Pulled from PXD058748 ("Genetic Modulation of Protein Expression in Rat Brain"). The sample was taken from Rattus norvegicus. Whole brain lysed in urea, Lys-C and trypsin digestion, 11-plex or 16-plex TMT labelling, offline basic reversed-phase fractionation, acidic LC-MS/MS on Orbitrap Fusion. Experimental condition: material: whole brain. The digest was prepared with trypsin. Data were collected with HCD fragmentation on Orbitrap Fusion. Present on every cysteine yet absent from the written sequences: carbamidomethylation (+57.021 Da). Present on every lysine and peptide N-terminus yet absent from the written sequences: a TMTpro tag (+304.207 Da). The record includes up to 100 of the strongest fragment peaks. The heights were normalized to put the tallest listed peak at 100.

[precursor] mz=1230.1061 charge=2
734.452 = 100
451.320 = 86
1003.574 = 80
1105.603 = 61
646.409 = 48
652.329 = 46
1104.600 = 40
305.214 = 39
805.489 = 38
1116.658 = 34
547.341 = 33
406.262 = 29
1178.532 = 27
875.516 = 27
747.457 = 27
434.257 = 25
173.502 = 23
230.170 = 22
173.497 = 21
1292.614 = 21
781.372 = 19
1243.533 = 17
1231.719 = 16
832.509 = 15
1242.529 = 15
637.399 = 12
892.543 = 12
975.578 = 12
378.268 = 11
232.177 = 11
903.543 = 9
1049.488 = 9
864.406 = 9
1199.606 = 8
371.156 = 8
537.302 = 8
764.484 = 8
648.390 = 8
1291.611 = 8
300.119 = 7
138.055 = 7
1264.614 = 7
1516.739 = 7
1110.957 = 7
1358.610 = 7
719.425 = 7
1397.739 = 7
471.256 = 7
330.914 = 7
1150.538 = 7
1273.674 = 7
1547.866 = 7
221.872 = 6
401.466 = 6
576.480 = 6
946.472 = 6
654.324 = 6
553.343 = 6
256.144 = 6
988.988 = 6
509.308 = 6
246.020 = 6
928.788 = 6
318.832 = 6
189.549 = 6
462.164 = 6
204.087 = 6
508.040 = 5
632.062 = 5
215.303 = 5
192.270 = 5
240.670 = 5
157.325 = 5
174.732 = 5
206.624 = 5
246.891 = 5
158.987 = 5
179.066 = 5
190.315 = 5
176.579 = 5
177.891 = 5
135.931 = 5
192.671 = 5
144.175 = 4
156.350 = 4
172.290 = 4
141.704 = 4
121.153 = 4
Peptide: TMDEM[Oxidation]GQEIPSDAPWK
Conf.: high
Modified residues: oxidation on M5; Formula: C94[13C]14H169N21[15N]4O35S2; Monoisotopic mass: 2458.2005 Da; Explained intensity: 41%; Protein: Amine oxidase [flavin-containing] B (Maob, P19643); Location: 121-136; Organism: Rattus norvegicus; Precursor neutral mass: 2458.198 Da
Assigned peaks: 734.452 (y3); 451.320 (y1); 652.329 (b3); 1104.600 (y7); 305.214 (cleaved tag); 805.489 (y4); 406.262 (b1); 1178.532 (b8-CH4SO); 781.372 (b4); 1243.533 (b8 isotope); 1242.529 (b8); 637.399 (y2); 378.268 (a1); 1049.488 (b7-CH4SO); 864.406 (b5-CH4SO); 371.156 (int PSDA); 537.302 (b2); 1291.611 (b9-CH4SO); 300.119 (int PSD); 509.308 (a2); 462.164 (int EM[Oxidation]GQ)